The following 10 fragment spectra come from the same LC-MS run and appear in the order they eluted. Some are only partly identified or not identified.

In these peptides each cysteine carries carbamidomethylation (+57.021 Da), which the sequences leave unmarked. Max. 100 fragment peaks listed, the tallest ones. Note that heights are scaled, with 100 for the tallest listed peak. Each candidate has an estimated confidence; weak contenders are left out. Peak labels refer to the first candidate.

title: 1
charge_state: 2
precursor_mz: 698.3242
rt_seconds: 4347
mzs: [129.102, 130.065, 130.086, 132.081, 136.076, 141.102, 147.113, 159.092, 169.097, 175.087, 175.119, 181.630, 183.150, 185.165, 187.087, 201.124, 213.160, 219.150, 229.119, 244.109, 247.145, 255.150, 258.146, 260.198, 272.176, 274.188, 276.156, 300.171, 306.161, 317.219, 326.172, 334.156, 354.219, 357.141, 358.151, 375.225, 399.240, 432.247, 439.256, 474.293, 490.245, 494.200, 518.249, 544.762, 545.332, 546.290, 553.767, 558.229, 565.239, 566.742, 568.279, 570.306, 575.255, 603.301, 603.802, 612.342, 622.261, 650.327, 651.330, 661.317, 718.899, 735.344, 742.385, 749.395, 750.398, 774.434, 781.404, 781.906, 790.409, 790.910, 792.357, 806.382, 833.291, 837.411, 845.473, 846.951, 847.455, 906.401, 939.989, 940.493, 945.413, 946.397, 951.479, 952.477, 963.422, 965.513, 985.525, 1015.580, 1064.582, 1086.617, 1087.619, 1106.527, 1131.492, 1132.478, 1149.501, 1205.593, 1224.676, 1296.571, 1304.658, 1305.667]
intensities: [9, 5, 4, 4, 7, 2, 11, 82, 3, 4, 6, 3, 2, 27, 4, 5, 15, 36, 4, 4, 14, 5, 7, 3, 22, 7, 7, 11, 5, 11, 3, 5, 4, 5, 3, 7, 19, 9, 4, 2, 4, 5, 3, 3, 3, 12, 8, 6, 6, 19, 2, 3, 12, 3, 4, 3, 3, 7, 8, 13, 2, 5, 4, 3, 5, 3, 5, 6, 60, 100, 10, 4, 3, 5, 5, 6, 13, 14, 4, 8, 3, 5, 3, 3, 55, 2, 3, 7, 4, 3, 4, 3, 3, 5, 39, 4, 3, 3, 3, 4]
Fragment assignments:
y1 +K	147.113
y2 +L	260.198
y3 +G	317.219
y4 +N[Deamidated]	432.247
y5 +N	546.290
y6 +D	661.317
y7 +M	792.357
y8 +N	906.401
y9 +G	963.422
y10 +W	1149.501
y10²⁺	575.255
y11 +F	1296.571
b2 +VF	247.145
b4 +WG	490.245
y1-H2O	129.102
y1-NH3	130.086
y9-H2O	945.413
y10-H2O	1131.492
y10-NH3	1132.478
y10-NH3²⁺	566.742
b8-H2O	946.397
a2	219.150
internal-WGN	358.151
imm. W	159.092
Rank 1: VFWGNMDNN[Deamidated]GLK, 0.90; else VFWGNMDN[Deamidated]NGLK, 0.05
Too few site-determining ions to place the modification firmly.

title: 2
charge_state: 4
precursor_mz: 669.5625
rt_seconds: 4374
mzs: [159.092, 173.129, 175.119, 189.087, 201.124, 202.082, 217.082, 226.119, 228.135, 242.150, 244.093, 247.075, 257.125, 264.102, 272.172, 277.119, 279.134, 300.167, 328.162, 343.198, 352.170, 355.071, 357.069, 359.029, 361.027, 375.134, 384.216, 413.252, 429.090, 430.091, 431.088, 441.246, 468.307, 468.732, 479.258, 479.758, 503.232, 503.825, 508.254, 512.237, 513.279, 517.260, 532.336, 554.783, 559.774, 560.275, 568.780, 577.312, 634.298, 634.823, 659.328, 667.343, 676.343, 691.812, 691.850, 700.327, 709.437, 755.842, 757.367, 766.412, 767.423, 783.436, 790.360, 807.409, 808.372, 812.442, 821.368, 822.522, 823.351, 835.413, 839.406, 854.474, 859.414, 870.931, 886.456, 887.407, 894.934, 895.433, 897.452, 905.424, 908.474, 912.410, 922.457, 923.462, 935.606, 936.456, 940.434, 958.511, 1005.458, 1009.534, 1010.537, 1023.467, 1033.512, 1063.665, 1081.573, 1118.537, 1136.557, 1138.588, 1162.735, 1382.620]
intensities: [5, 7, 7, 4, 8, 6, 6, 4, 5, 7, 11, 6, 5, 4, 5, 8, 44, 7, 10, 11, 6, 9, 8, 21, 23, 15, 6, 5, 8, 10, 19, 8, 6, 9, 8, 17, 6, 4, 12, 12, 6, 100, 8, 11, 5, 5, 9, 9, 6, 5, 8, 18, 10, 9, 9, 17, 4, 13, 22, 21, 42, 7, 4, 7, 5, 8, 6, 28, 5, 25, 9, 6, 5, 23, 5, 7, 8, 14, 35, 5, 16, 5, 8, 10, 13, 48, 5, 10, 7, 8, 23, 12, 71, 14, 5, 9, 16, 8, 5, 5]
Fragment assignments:
y5	513.279
y6 +Y	676.343
y6³⁺	226.119
y7 +Y	839.406
y8 +P	936.456
y8²⁺	468.732
y9 +P	1033.512
y9²⁺	517.260
b7	808.372
b9 +QS	1023.467
b9²⁺	512.237
b10 +I	1136.557
b10²⁺	568.780
b11²⁺ +M	634.298
b12 +D	1382.620
b12²⁺	691.812
b13²⁺ +Q	755.842
b14²⁺ +M	821.368
y9-H2O²⁺	508.254
b7-H2O	790.360
b9-H2O	1005.458
b9-H2O²⁺	503.232
b10-H2O	1118.537
b10-H2O²⁺	559.774
internal-MDQ	375.134
imm. W	159.092
b10-H2O²⁺ 13C	560.275
Rank 1: IGDWQHAQSIMDQMPPYYAASHK with an M+1 precursor, 0.99

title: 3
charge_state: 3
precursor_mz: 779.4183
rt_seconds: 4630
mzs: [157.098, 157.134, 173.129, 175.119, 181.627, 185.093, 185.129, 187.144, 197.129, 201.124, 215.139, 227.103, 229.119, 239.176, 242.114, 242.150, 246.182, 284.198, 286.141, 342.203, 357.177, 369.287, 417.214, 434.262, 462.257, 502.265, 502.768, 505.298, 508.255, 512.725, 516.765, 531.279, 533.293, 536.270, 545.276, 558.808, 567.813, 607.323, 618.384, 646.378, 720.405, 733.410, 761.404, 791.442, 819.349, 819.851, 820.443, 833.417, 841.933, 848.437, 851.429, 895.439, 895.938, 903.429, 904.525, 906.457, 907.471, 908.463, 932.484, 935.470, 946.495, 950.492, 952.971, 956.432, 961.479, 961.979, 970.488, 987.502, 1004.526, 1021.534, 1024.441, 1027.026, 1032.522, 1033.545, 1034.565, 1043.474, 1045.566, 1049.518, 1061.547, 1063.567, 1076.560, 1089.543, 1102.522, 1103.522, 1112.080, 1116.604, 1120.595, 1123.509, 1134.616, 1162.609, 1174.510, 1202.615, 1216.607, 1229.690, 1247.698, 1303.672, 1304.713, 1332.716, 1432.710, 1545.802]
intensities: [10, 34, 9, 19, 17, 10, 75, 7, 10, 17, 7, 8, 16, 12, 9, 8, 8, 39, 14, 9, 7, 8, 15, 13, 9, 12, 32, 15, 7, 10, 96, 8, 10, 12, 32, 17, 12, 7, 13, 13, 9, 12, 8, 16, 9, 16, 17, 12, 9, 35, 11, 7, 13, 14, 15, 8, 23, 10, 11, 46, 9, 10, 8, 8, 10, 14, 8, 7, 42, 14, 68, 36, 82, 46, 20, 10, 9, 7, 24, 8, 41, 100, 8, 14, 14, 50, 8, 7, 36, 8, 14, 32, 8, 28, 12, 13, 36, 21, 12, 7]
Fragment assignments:
y2 +VK	246.182
y4 +ST	434.262
y5 +A	505.298
y6 +L	618.384
y7 +D	733.410
y8 +S[Formyl]	848.437
y9 +S	935.470
y10 +P	1032.522
y10²⁺	516.765
y11 +G	1089.543
y11²⁺	545.276
y13 +TL	1303.672
y14 +E	1432.710
y15 +L	1545.802
y16²⁺ +H	841.933
y17²⁺ +E	906.457
y18²⁺ +Q	970.488
y19²⁺ +L	1027.026
y20²⁺ +V	1076.560
y21²⁺ +A	1112.080
b2 +LA	185.129
b3 +V	284.198
b7	791.442
b8 +L	904.525
b10 +ET	1134.616
b10²⁺	567.813
b11 +L	1247.698
b12 +G	1304.713
y10-NH3²⁺	508.255
y11-H2O²⁺	536.270
y16-NH3²⁺	833.417
y18-H2O²⁺	961.479
y18-NH3²⁺	961.979
b10-H2O	1116.604
b10-H2O²⁺	558.808
b11-H2O	1229.690
b16-NH3²⁺	851.429
b17-H2O²⁺	907.471
a2	157.134
internal-PS-CO	157.098
internal-TV-CO	173.129
internal-PS	185.093
internal-TL-CO	187.144
internal-TL-H2O	197.129
internal-TV	201.124
internal-TL	215.139
internal-DL	229.119
internal-GPS	242.114
internal-LQ	242.150
Rank 1: LAVLQEHLETLGPSS[Formyl]DLASTVK, 0.35; else LAVLQEHLETLGPS[Formyl]SDLASTVK, 0.35; else other, 0.30
Too few site-determining ions to place the modification firmly.

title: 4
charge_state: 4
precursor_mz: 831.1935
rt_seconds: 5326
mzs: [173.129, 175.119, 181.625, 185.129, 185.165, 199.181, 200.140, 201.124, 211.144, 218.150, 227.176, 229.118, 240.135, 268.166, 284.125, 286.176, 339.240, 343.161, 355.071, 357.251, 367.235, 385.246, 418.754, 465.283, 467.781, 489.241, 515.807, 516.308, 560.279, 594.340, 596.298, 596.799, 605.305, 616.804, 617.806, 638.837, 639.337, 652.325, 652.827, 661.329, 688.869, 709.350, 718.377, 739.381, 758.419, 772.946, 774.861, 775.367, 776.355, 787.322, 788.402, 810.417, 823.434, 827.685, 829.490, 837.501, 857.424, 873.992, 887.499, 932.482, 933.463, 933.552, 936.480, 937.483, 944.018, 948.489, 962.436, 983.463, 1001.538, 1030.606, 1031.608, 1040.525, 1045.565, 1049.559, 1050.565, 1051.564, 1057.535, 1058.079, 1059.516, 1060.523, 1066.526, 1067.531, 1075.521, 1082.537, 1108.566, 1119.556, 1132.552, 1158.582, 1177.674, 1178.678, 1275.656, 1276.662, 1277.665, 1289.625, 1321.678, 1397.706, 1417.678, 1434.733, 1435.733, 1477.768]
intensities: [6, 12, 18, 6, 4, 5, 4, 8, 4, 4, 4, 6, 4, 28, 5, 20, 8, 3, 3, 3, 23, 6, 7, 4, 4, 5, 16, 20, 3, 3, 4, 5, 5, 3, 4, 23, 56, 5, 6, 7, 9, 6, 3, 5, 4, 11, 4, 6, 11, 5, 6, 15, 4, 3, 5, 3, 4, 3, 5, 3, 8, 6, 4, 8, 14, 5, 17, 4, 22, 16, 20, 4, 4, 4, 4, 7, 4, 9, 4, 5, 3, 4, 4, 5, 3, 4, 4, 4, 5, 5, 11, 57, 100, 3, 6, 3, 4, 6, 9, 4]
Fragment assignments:
y1 +R	175.119
y8²⁺	418.754
y9 +P	933.552
y10 +P	1030.606
y10²⁺	515.807
y11 +F	1177.674
b2 +SL	201.124
b13	1066.526
b16²⁺ +PSA	661.329
b17 +L	1434.733
b15-H2O²⁺	616.804
b16-H2O²⁺	652.325
a2	173.129
y10²⁺ 13C	516.308
b16-H2O²⁺ 13C	652.827
y10 13C	1031.608
b13 13C	1067.531
y11 13C	1178.678
b17 13C	1435.733
Rank 1: SLSALHGAGGSAGPSALPGEPAASVFPPPPGPLLSR with an M+2 precursor, 0.90

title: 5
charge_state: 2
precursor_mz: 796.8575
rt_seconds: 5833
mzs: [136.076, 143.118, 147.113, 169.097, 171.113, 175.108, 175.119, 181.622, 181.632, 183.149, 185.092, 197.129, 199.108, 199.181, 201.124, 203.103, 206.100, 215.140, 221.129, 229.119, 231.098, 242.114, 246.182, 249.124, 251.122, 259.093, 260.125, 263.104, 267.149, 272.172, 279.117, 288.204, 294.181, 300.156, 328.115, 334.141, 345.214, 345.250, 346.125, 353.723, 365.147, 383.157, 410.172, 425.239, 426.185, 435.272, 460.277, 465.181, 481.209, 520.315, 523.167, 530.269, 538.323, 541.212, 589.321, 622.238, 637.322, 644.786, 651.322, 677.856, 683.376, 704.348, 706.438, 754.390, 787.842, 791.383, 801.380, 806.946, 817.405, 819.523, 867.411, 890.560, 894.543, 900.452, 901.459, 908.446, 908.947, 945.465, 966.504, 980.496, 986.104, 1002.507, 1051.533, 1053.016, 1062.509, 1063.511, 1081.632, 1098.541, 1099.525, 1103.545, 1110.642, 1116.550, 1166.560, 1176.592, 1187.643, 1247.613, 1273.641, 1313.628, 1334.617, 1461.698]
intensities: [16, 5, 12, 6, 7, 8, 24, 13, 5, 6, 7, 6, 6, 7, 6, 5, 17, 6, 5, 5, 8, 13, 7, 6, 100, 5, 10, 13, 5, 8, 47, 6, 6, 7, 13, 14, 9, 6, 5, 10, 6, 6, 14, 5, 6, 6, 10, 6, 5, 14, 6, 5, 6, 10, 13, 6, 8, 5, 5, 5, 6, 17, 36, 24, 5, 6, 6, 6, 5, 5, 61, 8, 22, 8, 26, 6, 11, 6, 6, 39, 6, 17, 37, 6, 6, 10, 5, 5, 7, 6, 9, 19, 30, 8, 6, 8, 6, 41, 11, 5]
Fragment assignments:
y1 +R	175.119
y2 +L	288.204
y3 +F	435.272
y6 +GS[Formyl]F	754.390
y7 +F	901.459
y8 +T	1002.507
y9 +N	1116.550
y11 +SM	1334.617
b2 +EE	259.093
b3 +S	346.125
y9-H2O	1098.541
y9-NH3	1099.525
b3-H2O	328.115
a2	231.098
Rank 1: EESMNTFGS[Formyl]FFLR, 0.85; else other, 0.15

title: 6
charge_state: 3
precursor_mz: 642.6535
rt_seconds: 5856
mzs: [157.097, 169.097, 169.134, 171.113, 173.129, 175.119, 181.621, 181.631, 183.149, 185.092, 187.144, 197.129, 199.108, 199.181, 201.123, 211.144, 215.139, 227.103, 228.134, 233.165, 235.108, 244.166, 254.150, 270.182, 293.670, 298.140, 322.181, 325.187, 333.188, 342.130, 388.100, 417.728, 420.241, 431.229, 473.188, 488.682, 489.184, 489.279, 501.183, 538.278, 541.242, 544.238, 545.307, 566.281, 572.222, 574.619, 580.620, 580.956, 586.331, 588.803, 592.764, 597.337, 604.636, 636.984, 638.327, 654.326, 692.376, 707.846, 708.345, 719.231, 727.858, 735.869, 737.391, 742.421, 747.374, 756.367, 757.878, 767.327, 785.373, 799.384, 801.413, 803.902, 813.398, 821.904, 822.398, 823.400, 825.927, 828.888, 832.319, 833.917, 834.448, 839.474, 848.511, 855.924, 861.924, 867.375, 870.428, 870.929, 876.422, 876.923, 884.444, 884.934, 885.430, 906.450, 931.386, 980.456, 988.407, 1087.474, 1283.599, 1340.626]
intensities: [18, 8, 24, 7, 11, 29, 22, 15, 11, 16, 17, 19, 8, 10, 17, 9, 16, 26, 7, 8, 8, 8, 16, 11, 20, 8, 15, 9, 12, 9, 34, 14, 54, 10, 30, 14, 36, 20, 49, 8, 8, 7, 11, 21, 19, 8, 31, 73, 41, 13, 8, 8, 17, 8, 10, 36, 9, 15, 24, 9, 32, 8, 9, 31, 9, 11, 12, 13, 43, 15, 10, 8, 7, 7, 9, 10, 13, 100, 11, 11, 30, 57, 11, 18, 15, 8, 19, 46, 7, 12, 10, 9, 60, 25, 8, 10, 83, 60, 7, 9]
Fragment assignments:
y1 +R	175.119
y3 +AS	333.188
y5 +GV	489.279
y6 +P	586.331
y6²⁺	293.670
y7²⁺ +G	322.181
y8 +V	742.421
y9 +P	839.474
y9²⁺	420.241
y11²⁺ +D[Cation:Na]V	538.278
y12²⁺ +T	588.803
y13²⁺ +M	654.326
y14²⁺ +F	727.858
y15²⁺ +D	785.373
y16²⁺ +S	828.888
y17²⁺ +L	885.430
b2 +GV	157.097
b3 +L	270.182
b9	988.407
b10 +V	1087.474
b12 +PV	1283.599
b13 +G	1340.626
y17-H2O²⁺	876.422
y17-NH3²⁺	876.923
internal-VP-CO	169.134
internal-VA	171.113
internal-LS-CO	173.129
internal-VP	197.129
internal-LS	201.123
internal-GVA	228.134
internal-PVG	254.150
internal-PGVA	325.187
Rank 1: GVLSDFMTDVPVGPGVASR + a sodium ion in place of a proton (+21.982 Da) (site open), 0.90

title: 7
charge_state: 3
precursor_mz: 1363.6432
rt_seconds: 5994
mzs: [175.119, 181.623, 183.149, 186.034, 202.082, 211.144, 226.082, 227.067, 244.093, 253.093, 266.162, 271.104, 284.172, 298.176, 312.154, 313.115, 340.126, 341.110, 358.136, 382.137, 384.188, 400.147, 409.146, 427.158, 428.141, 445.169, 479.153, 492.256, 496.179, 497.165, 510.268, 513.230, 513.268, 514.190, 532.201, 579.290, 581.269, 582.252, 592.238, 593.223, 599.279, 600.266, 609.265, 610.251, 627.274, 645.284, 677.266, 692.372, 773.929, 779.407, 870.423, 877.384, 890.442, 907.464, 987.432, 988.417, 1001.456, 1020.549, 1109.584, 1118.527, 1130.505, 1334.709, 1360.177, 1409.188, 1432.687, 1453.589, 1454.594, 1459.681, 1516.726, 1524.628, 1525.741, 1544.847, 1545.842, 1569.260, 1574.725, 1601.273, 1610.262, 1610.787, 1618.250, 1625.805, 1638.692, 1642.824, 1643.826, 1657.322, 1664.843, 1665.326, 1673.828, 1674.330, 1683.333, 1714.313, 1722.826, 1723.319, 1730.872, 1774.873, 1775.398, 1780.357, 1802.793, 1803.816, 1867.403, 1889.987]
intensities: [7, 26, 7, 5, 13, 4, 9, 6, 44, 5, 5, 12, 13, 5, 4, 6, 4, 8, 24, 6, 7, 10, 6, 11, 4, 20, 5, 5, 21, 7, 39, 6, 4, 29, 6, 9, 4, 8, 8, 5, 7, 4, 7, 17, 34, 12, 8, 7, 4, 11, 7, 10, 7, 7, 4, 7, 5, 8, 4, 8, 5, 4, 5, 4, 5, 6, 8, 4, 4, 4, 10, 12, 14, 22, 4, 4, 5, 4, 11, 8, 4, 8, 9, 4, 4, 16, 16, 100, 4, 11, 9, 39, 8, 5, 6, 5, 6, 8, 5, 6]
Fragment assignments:
y2 +HK	284.172
y4 +PE	510.268
y5 +S[Phospho]	677.266
y7 +SL	877.384
y9 +IQ	1118.527
y12 +SQV	1432.687
y14 +PL	1642.824
y24²⁺	1409.188
y30²⁺	1722.826
b2 +DQ	244.093
b3 +N	358.136
b4 +S	445.169
b5 +S	532.201
b6 +L	645.284
y2-H2O	266.162
y4-H2O	492.256
y5-H3PO4	579.290
y6-H3PO4	692.372
y7-H3PO4	779.407
y8-H3PO4	907.464
y8-H2O	987.432
y8-NH3	988.417
y9-H3PO4	1020.549
y12-H3PO4	1334.709
y14-H3PO4	1544.847
y14-NH3	1625.805
y24-H3PO4²⁺	1360.177
y30-H3PO4²⁺	1673.828
y30-NH3²⁺	1714.313
b2-H2O	226.082
b2-NH3	227.067
b3-H2O	340.126
b3-NH3	341.110
b4-H2O	427.158
b4-NH3	428.141
b5-H2O	514.190
b6-H2O	627.274
internal-LP-CO	183.149
internal-NS	202.082
internal-LP	211.144
internal-SLP	298.176
internal-QSLS[Phospho]	496.179
internal-PISSQ	513.268
y14-H3PO4 13C	1545.842
y14 13C	1643.826
Rank 1: DQNSSLPISSQDELMEAEKSEQPLSQVIQSLS[Phospho]PEHK, 0.90

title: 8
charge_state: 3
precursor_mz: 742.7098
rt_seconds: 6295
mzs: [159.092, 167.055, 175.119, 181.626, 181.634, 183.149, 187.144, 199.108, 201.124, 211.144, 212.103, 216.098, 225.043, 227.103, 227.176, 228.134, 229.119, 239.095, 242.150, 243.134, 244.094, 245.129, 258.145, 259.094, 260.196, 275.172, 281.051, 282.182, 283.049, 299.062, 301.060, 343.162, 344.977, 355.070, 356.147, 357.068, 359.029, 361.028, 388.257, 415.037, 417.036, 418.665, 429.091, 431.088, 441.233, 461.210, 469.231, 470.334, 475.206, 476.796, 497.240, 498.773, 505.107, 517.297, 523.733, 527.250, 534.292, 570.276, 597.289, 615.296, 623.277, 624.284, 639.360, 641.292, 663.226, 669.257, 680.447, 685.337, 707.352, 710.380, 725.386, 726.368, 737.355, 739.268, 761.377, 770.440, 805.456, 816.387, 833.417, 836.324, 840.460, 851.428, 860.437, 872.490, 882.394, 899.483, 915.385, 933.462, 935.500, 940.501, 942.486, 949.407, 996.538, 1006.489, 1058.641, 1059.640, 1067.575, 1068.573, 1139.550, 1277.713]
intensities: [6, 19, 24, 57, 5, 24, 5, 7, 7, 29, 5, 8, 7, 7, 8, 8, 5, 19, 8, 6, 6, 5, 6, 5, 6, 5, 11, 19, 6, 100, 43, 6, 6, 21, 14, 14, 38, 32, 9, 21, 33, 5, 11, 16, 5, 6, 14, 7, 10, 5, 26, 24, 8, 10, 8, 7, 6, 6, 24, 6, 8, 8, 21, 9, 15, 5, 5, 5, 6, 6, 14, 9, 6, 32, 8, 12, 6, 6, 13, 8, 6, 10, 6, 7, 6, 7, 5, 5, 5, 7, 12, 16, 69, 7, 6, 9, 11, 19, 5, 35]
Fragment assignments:
y2 +LK	260.196
y3²⁺ +L	187.144
y4 +P	470.334
y7 +EGN	770.440
y8 +E	899.483
y9 +P	996.538
y9²⁺	498.773
y10 +A	1067.575
y10²⁺	534.292
y12 +PL	1277.713
y12²⁺	639.360
b2 +NE	244.094
b6	739.268
b7 +P	836.324
b8 +L	949.407
b5-H3PO4	527.250
b6-H3PO4	641.292
b8-H3PO4	851.428
a2	216.098
internal-PLA	282.182
internal-PEE	356.147
Rank 1: NETS[Phospho]LNPLPLAPEEGNPLLK, 0.85; else NET[Phospho]SLNPLPLAPEEGNPLLK, 0.10
Too few site-determining ions to place the modification firmly.

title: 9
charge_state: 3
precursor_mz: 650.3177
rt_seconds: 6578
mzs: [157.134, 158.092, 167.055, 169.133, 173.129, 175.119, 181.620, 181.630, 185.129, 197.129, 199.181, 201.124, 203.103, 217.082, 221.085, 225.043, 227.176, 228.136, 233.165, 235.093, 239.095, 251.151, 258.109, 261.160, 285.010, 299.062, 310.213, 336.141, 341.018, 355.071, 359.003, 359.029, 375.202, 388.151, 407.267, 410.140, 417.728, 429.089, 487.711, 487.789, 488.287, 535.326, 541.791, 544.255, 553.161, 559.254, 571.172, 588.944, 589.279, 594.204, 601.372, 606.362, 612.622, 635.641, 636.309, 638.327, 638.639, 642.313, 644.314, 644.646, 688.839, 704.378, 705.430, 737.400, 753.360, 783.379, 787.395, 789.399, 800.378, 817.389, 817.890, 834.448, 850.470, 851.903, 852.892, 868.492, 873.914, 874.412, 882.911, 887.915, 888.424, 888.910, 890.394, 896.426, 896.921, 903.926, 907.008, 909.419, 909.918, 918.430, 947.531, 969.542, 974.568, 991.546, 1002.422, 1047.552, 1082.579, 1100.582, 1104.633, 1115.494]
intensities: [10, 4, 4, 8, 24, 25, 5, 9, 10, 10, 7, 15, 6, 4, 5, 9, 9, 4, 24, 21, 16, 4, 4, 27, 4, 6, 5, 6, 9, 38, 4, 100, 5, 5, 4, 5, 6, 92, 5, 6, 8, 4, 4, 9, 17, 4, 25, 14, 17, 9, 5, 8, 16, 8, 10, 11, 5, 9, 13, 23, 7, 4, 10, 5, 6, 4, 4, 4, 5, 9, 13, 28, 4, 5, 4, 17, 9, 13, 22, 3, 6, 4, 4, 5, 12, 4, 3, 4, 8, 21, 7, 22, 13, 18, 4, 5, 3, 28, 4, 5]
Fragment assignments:
y1 +R	175.119
y6	638.327
y7 +V	737.400
y8 +P	834.448
y8²⁺	417.728
y9 +L	947.531
y13²⁺	753.360
y14²⁺ +Q	817.389
y15²⁺ +M	882.911
y15³⁺	588.944
y16²⁺ +A	918.430
y16³⁺	612.622
b2 +LA	185.129
b9	1115.494
y1-NH3	158.092
y16-H2O²⁺	909.419
y16-NH3²⁺	909.918
a2	157.134
parent-H2O³⁺	644.314
parent-NH3³⁺	644.646
internal-VGA	228.136
internal-LPV	310.213
y15³⁺ 13C	589.279
y14²⁺ 13C	817.890
Rank 1: LAMQEFMILPVGASTFR, carrying a calcium ion in place of two protons (+37.947 Da) at an undetermined site, 0.90

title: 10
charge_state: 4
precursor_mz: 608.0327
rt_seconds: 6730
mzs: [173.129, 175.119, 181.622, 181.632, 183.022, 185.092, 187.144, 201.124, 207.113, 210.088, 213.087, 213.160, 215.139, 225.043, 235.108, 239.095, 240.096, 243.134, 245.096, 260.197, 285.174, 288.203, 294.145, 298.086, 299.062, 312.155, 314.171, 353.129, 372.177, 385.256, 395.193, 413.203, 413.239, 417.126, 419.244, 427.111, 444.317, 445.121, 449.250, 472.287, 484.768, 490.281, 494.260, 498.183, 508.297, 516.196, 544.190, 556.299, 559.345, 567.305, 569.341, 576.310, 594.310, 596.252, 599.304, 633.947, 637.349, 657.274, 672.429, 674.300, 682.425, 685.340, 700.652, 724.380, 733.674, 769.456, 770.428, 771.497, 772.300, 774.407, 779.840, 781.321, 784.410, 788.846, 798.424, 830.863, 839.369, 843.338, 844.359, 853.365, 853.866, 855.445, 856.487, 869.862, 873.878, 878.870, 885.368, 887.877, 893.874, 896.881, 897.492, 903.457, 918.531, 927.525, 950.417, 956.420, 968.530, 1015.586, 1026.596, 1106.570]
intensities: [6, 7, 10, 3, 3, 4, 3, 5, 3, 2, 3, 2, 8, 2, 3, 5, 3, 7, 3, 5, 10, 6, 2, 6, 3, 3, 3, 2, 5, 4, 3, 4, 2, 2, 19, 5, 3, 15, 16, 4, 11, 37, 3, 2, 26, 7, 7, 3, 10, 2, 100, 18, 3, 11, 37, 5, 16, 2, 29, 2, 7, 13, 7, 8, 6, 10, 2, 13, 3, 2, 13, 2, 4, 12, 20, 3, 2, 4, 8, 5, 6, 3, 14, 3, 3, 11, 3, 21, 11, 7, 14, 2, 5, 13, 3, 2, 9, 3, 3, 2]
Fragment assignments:
y1 +R	175.119
y2 +I	288.203
y3 +M	419.244
y4 +A	490.281
y5 +F	637.349
y6 +S	724.380
y13²⁺	781.321
y16²⁺ +PGA	893.874
y17²⁺ +L	950.417
y16-NH3²⁺	885.368
b2-H2O	213.087
b3-H2O	312.155
b4-H2O	413.203
Rank 1: ETVTVLPGASFFSSDESFAMIR plus a calcium ion in place of two protons (+37.947 Da), site not determined, 0.40; else other, 0.60

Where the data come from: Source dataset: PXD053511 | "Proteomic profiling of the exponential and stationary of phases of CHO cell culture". The biological material was derived from Cricetulus griseus. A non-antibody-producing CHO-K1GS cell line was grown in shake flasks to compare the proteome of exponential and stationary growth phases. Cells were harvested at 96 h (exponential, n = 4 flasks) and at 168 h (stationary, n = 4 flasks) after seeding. The sample: strain: CHO-K1GS (non-antibody producing); material: cell pellet; medium: CD FortiCHO with 4 mM L-glutamine; treatment: cycloheximide before harvest; dose: 100 µg/ml for 5 min; time: 96 h (exponential phase). Cleaved with trypsin. MS instrument: Orbitrap Eclipse | fragmentation: HCD.